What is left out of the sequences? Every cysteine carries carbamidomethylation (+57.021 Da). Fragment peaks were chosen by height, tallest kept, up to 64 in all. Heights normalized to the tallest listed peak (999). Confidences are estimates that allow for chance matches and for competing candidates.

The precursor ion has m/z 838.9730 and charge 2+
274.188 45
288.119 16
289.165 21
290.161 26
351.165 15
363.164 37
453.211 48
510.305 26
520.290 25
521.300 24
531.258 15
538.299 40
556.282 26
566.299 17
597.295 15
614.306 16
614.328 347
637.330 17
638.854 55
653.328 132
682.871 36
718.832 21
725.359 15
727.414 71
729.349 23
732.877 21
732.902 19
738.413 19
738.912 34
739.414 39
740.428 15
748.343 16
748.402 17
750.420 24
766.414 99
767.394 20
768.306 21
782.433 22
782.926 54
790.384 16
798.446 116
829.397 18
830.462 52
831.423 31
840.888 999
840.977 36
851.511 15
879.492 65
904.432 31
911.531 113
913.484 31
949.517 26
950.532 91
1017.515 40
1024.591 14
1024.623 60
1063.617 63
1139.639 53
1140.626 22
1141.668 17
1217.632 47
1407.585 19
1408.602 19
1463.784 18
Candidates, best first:
- ISLSHDILAIPLDNR	very strong
Modified residues: none; Molecular formula: C74H125N21O23; Calculated mass: 1675.9257 Da; Precursor error: +3.4 ppm; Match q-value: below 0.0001; Residues the ladder does not order: L3-S4, P11-D13, N14-R15
Peak labels: 289.165: y(2) | 453.211: internal-LSHD | 510.305: a(5) | 520.290: b(5)-H2O | 538.299: b(5) | 597.295: y(5)-NH3 | 614.328: y(5) | 638.854: y(11) 2+ | 653.328: b(6) | 727.414: y(6) | 738.413: a(7) | 738.912: y(13) 2+ | 739.414: y(13) 2+ M+1 | 748.402: b(7)-H2O | 766.414: b(7) | 782.433: y(14) 2+ | 798.446: y(7) | 830.462: prec-NH3 2+ | 879.492: b(8) | 911.531: y(8) | 950.532: b(9) | 1024.623: y(9) | 1063.617: b(10) | 1139.639: y(10)

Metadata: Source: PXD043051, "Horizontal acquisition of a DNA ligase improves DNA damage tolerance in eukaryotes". The sample under study is from Adineta vaga. The proteins underwent trypsin digestion. These spectra were measured on timsTOF Pro.